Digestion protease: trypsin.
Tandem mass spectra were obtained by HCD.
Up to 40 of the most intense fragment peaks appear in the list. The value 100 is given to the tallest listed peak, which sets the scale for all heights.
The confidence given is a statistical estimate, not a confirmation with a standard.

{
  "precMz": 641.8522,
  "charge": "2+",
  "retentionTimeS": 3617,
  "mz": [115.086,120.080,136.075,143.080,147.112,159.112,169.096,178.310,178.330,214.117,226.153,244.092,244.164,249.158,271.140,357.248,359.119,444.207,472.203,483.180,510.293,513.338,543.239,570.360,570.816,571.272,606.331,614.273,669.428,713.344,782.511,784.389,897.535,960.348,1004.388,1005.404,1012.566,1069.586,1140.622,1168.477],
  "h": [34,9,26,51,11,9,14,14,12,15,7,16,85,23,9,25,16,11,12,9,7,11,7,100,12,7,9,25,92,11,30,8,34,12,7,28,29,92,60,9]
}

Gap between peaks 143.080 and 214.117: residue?
With a residue mass of 71.037, alanine (A) matches the gap of 71.037.

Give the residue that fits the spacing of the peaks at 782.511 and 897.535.
The interval measures 115.024 and matches aspartate (D), residue mass 115.027.

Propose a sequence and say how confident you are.
AAAGDDLVGGVLPK, probability 99%

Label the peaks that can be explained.
115.086: a2 | 143.080: b2 | 147.112: y1 | 214.117: b3 | 226.153: y2-H2O | 244.092: int AGD | 244.164: y2 | 271.140: b4 | 357.248: y3 | 359.119: int AGDD | 483.180: b6-H2O | 513.338: y5 | 570.360: y6 | 570.816: y12^2 | 606.331: y13^2 | 614.273: b7 | 669.428: y7 | 713.344: b8 | 782.511: y8 | 897.535: y9 | 1012.566: y10 | 1069.586: y11 | 1140.622: y12

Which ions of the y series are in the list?
y1, y2, y3, y5, y6, y7, y8, y9, y10, y11, y12 and y13.

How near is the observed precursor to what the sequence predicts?
Compared with the calculated m/z (641.8537), the error amounts to -2.4 ppm.